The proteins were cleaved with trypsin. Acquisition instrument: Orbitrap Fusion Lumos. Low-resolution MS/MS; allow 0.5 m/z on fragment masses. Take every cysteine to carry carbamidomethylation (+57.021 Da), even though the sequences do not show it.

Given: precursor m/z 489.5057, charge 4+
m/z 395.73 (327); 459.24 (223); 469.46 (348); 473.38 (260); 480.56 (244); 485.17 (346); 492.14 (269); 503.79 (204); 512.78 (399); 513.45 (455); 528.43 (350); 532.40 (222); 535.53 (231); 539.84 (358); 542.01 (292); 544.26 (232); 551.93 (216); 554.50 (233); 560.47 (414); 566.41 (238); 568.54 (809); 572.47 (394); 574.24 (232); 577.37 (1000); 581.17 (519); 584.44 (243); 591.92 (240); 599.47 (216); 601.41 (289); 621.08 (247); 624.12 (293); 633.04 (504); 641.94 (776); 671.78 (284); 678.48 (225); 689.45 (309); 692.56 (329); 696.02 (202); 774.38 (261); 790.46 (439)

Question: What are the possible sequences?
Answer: {"SKVGSLTEESFTEGKISR": 0.99}

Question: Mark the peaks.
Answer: 560.47 y5 | 689.45 y6 | 790.46 y7 | 512.78 y9^2 | 577.37 y10^2 | 641.94 y11^2 | 692.56 y12^2 | 459.24 b5 | 572.47 b6 | 554.50 b6-H2O | 485.17 prec-H2O^4

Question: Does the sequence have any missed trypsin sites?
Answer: Missed cleavage count: 2; located after K2 and K15.

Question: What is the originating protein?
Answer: PDZ domain-containing protein GIPC2 (GIPC2, A0ABM5G8F5), residues 314 to 331.

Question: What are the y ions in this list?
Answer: y5, y6, y7, y9, y10, y11 and y12.

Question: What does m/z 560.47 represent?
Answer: The ion y5 accounts for m/z 560.47: the last 5 residues (GKISR), charge 1+.